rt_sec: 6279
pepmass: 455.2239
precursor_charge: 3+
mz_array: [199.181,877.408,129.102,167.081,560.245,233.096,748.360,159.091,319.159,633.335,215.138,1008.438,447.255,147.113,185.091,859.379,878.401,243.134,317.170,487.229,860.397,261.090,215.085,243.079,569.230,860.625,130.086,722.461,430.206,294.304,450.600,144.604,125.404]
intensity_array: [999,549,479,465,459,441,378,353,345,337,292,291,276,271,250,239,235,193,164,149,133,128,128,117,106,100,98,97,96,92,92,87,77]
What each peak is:
y1+ +K 147.11
y3+ +GD 319.16
y4+ +K 447.26
y5+ +W 633.34
y5++ 317.17
y6+ +D 748.36
y7+ +E 877.41
y8+ +M 1008.44
y1-H2O+ 129.10
y1-NH3+ 130.09
y9-H2O++ 560.25
a2+ 199.18
IE-CO internal 215.14
EM-CO internal 233.10
EM-H2O internal 243.08
IE internal 243.13
EM internal 261.09
DWK internal 430.21
DWKG internal 487.23
immonium W 159.09
Sequence: LIEMEDWKGDK
Confidence: 0.99
Alternative assignments: nothing close
Modified residues: none
Elemental formula: C60H94N14O20S
Bonds covered: 7 of 10
Organism: Homo sapiens
Observed mass: 1362.650 Da
Specificity: one end was not made by the enzyme
Order not shown by the fragments: L1-E3, G9-D10

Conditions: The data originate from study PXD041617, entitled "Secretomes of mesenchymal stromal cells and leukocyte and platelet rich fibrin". Sample: Homo sapiens. Recorded for this sample: material: L-PRF conditioned medium; extract: conditioned medium, 3 kDa ultrafiltration. The enzyme used for digestion was trypsin. How were the spectra acquired? On LTQ Orbitrap Elite, using HCD.